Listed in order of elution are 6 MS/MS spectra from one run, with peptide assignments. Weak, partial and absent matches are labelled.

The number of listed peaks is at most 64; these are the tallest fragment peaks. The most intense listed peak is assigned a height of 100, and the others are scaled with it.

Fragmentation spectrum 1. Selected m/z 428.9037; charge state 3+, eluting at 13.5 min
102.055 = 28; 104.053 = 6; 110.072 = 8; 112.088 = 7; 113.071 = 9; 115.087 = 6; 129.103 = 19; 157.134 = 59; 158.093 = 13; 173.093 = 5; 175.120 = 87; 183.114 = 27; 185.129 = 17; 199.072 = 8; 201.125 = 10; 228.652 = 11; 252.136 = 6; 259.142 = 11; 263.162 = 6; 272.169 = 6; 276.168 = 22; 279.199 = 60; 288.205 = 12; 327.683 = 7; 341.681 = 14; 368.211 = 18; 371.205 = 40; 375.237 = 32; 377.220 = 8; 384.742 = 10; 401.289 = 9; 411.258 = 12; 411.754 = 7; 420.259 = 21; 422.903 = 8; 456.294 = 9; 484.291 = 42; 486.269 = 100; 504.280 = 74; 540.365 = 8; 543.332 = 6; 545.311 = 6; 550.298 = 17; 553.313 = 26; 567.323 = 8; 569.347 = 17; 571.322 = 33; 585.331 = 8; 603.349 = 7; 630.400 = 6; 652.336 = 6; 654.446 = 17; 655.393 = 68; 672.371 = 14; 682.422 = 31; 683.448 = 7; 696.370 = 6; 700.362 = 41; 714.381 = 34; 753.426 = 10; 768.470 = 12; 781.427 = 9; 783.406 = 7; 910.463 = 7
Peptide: VRDLSE[Dehydrated]VEVTR
P(correct): 75%
Other possibilities: VRDLSEVE[Dehydrated]VTR [5%]
The site of the modification is ambiguous.
Annotated peaks for the leading candidate: 486.269 [y4-H2O], 175.120 [y1], 504.280 [y4], 484.291 [b4], 371.205 [b3], 714.381 [y6], 571.322 [b5], 375.237 [y3], 102.055 [imm(E)], 183.114 [int. LS-H2O], 553.313 [b5-H2O], 276.168 [y2], 341.681 [b6(2+)], 158.093 [y1-NH3], 259.142 [y2-NH3], 753.426 [a7], 201.125 [int. LS], 456.294 [a4], 781.427 [b7], 422.903 [prec-H2O(3+)], 199.072 [int. SE[Dehydrated]], 112.088 [imm(R-NH3)], 603.349 [y5], 910.463 [b8], 783.406 [y7-H2O], 696.370 [y6-H2O]

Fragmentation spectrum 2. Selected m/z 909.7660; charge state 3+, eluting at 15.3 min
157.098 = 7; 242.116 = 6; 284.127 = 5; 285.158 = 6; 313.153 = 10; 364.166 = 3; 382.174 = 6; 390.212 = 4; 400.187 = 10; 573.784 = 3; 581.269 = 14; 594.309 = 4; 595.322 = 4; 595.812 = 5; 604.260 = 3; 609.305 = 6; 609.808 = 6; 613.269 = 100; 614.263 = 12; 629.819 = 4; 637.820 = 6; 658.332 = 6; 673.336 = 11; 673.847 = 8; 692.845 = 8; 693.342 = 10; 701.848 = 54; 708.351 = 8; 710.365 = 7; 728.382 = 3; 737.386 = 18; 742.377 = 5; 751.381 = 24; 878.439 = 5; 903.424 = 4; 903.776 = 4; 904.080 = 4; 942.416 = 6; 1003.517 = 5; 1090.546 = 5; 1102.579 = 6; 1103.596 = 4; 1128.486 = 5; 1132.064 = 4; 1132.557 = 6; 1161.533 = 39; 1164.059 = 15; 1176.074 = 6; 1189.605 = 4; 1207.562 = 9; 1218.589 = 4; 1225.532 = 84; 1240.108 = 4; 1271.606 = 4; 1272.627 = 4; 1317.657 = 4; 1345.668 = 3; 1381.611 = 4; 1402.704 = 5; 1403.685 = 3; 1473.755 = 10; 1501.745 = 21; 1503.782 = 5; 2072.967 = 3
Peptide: SPGASPGRPAGGPGAGAGVPGESM[Oxidation]GGGFGASR at M+1
P(correct): 99%
Annotated peaks: 613.269 [y13(2+)], 1225.532 [y13], 701.848 [b18(2+)], 1161.533 [y13-CH4SO], 751.381 [b19(2+)], 1501.745 [b19], 1164.059 [y27(2+)], 581.269 [y13-CH4SO(2+)], 673.336 [b17(2+)], 400.187 [b5], 313.153 [b4], 693.342 [b8-NH3], 1473.755 [a19], 1207.562 [y28(2+)], 708.351 [y8], 692.845 [b18-H2O(2+)], 710.365 [b8], 157.098 [a2], 242.116 [b3], 942.416 [y10], 1132.557 [y27-CH4SO(2+) isotope], 637.820 [b16(2+)], 382.174 [b5-H2O], 609.808 [b15(2+) isotope], 285.158 [a4], 609.305 [b15(2+)], 284.127 [int. PGE], 742.377 [b19-H2O(2+)], 1128.486 [y12], 1402.704 [b18], 878.439 [b10], 594.309 [y6], 1381.611 [y15], 1271.606 [y30(2+)], 390.212 [y4], 903.424 [prec-H2O(3+)], 1132.064 [y27-CH4SO(2+)], 604.260 [y13-H2O(2+)], 573.784 [b14(2+)], 1345.668 [b17]

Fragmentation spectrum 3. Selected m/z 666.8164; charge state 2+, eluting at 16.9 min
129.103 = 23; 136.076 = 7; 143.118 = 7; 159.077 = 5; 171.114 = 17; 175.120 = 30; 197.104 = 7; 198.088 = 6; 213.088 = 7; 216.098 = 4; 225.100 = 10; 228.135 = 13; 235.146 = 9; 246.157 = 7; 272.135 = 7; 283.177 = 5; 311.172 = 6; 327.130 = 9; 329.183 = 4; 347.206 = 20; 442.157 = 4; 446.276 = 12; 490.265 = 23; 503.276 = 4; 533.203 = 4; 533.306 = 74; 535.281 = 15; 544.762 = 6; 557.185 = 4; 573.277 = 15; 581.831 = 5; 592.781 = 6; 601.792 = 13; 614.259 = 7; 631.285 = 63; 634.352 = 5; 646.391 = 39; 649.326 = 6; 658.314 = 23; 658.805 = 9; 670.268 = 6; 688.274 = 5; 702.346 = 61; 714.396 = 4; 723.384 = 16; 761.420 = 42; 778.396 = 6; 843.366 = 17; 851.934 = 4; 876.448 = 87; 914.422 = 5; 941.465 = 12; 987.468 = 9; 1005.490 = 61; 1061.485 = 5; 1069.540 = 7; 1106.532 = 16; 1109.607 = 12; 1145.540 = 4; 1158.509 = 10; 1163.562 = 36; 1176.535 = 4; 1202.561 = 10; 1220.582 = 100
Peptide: RDFPDPDISDR
P(correct): 99%
Annotated peaks: 631.285 [b5], 702.346 [y6], 175.120 [y1], 490.265 [y4], 843.366 [b7], 1158.509 [b10], 272.135 [b2], 614.259 [b5-NH3], 914.422 [y8], 1061.485 [y9], 1176.535 [y10]

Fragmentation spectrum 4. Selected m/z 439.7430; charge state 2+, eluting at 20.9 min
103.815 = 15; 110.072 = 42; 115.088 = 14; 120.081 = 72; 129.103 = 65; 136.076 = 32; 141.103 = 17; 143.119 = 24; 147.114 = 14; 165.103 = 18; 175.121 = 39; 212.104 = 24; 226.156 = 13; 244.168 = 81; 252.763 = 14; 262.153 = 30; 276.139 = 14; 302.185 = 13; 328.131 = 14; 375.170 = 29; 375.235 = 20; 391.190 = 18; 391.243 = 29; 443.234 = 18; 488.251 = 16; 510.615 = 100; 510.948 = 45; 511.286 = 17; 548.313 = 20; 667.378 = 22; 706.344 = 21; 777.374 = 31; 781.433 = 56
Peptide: PNYIFPK
P(correct): 99%
Annotated peaks: 244.168 [y2], 120.081 [imm(F)], 129.103 [y1-H2O], 781.433 [y6], 136.076 [imm(Y)], 375.170 [b3], 212.104 [b2], 667.378 [y5], 488.251 [b4], 147.114 [y1], 226.156 [y2-H2O]

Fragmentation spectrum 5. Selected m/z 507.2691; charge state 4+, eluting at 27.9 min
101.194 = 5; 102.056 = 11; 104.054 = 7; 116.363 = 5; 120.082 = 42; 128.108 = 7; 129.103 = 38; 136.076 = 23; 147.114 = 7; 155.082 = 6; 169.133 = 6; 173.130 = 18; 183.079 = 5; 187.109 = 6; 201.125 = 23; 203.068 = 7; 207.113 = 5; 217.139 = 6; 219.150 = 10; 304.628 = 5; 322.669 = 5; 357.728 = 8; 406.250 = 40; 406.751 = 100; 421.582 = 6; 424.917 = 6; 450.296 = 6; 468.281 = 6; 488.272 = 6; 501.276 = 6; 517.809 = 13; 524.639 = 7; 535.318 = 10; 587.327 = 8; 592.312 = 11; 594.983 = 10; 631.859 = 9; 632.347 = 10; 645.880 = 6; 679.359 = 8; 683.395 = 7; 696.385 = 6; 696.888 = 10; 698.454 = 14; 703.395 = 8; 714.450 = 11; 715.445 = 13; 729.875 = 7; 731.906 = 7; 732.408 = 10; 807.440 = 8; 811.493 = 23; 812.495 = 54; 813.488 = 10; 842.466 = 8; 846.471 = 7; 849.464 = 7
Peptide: QAEAYAEDIVKKAQAYAR at M+1
P(correct): 75%
Annotated peaks: 136.076 [imm(Y)], 517.809 [y9(2+)], 102.056 [imm(E)], 732.408 [y13(2+) isotope], 696.888 [y12(2+) isotope], 631.859 [y11(2+)], 679.359 [y6], 807.440 [y7], 731.906 [y13(2+)], 696.385 [y12(2+)], 488.272 [y13(3+)], 468.281 [y8(2+)], 421.582 [y11(3+)], 183.079 [b2-NH3]

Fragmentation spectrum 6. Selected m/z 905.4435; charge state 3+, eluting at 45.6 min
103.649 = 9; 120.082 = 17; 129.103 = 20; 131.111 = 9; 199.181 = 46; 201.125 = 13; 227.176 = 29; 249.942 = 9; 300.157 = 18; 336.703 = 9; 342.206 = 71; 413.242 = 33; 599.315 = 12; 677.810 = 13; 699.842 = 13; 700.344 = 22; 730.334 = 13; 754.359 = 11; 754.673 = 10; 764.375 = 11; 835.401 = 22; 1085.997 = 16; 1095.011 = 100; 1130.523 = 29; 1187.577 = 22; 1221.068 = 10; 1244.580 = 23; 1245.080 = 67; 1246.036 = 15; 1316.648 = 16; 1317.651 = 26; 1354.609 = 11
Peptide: LIDLAPSIAGFFDPNNGGLSQTAETK, carrying a calcium ion in place of two protons (+37.947 Da) at an undetermined site
P(correct): 40%
Annotated peaks: 1095.011 [y21(2+)], 342.206 [b3], 1245.080 [y24(2+) isotope], 199.181 [a2], 413.242 [int. IDLA], 227.176 [b2], 1130.523 [y22(2+)], 1317.651 [y13 isotope], 1244.580 [y24(2+)], 129.103 [y1-H2O], 300.157 [int. DLA], 120.082 [imm(F)], 1316.648 [y13], 1085.997 [y21-H2O(2+)], 201.125 [int. SI], 764.375 [y7]

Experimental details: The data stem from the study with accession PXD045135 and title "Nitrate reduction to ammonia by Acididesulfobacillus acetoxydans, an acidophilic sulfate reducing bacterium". Species: Acididesulfobacillus acetoxydans. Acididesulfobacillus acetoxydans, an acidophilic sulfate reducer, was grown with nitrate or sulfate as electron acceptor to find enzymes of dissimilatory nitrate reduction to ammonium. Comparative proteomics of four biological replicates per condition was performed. Experimental condition: strain: DSM 29876; material: cells; medium: anoxic basal medium with glycerol and yeast extract; time: mid-exponential phase; treatment: sulfate as electron acceptor (20 mM sulfate). Proteolytic enzyme: trypsin. Instrument = Orbitrap Exploris 480; fragmentation = HCD.